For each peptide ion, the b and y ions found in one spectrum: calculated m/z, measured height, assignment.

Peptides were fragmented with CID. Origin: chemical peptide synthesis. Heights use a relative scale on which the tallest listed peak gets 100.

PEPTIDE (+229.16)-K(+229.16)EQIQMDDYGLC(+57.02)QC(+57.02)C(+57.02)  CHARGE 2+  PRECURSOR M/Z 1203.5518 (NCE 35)
339.079 (2) "y2"
467.138 (5) "y3"
587.428 (12) "b1"
627.168 (18) "y4"
666.373 (22) "b7^2"
716.471 (15) "b2"
723.887 (29) "b8^2"
740.252 (4) "y5"
797.274 (11) "y6"
805.418 (15) "b9^2"
833.929 (38) "b10^2"
844.529 (27) "b3"
890.471 (18) "b11^2"
957.613 (34) "b4"
960.337 (35) "y7"
970.487 (15) "b12^2"
1034.516 (23) "b13^2"
1075.364 (12) "y8"
1085.672 (40) "b5"
1114.531 (34) "b14^2"
1216.712 (16) "b6"
1321.432 (4) "y10"
1331.739 (83) "b7"
1446.766 (100) "b8"
1449.490 (5) "y11"
1562.574 (2) "y12"
1609.830 (31) "b9"
1666.851 (14) "b10"
1779.935 (30) "b11"
1939.966 (5) "b12"

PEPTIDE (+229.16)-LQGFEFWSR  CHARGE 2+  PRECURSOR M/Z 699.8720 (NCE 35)
262.151 (1) "y2"
343.254 (93) "b1"
448.230 (2) "y3"
471.313 (11) "b2"
528.334 (9) "b3"
595.299 (25) "y4"
675.403 (8) "b4"
724.341 (2) "y5"
804.445 (29) "b5"
871.410 (6) "y6"
928.431 (14) "y7"
951.514 (22) "b6"
1056.490 (100) "y8"
1137.593 (7) "b7"
1224.625 (8) "b8"

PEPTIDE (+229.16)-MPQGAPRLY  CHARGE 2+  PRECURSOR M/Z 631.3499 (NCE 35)
361.211 (35) "b1"
451.266 (4) "y3"
484.271 (31) "b7^2"
540.813 (8) "b8^2"
548.319 (7) "y4"
586.322 (4) "b3"
619.356 (1) "y5"
643.344 (4) "b4"
676.378 (6) "y6"
714.381 (24) "b5"
804.436 (2) "y7"
901.489 (100) "y8"

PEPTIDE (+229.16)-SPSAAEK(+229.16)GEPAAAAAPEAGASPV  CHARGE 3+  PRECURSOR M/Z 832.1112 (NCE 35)
302.171 (2) "y3"
501.267 (3) "y6"
565.335 (2) "b7^2"
643.361 (5) "b5"
658.367 (12) "b9^2"
727.362 (22) "y8"
742.411 (5) "b11^2"
777.930 (8) "b12^2"
798.399 (7) "y9"
813.449 (8) "b13^2"
848.967 (26) "b14^2"
869.436 (2) "y10"
884.486 (100) "b15^2"
940.473 (1) "y11"
997.523 (22) "y20^2"
1033.052 (14) "b18^2"
1041.039 (1) "y21^2"
1061.563 (4) "b19^2"
1089.566 (1) "y22^2"
1097.081 (35) "b20^2"
1140.597 (99) "b21^2"
1179.600 (2) "y14"

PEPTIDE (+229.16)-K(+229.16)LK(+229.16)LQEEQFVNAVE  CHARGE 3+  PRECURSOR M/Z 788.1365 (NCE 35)
649.960 (10) "b5^2"
700.512 (10) "b2"
714.481 (10) "b6^2"
843.032 (24) "b8^2"
916.566 (43) "b9^2"
966.100 (86) "b10^2"
1023.122 (43) "b11^2"
1057.770 (5) "b3"
1058.640 (100) "b12^2"
1108.175 (5) "b13^2"

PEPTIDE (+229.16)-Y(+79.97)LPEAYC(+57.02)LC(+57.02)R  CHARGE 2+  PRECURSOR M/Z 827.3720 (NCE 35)
335.150 (6) "y2"
386.167 (2) "y5^2"
448.234 (8) "y3"
473.200 (57) "b1"
534.734 (2) "y8^2"
586.284 (54) "b2"
591.276 (11) "y9^2"
608.264 (24) "y4"
683.337 (4) "b3"
771.328 (32) "y5"
812.379 (68) "b4"
842.365 (84) "y6"
883.416 (31) "b5"
971.407 (7) "y7"
1046.480 (33) "b6"
1068.460 (100) "y8"
1181.544 (42) "y9"
1206.510 (12) "b7"
1319.594 (11) "b8"
1479.625 (11) "b9"

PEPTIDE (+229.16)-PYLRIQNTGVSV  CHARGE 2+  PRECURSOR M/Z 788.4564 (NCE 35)
487.275 (46) "y9^2"
500.811 (8) "b6^2"
557.832 (8) "b7^2"
603.370 (8) "b3"
608.356 (15) "b8^2"
636.867 (100) "b9^2"
686.401 (85) "b10^2"
729.917 (77) "b11^2"
759.471 (8) "b4"
973.543 (8) "y9"
1000.614 (8) "b6"
1114.657 (8) "b7"
1272.726 (8) "b9"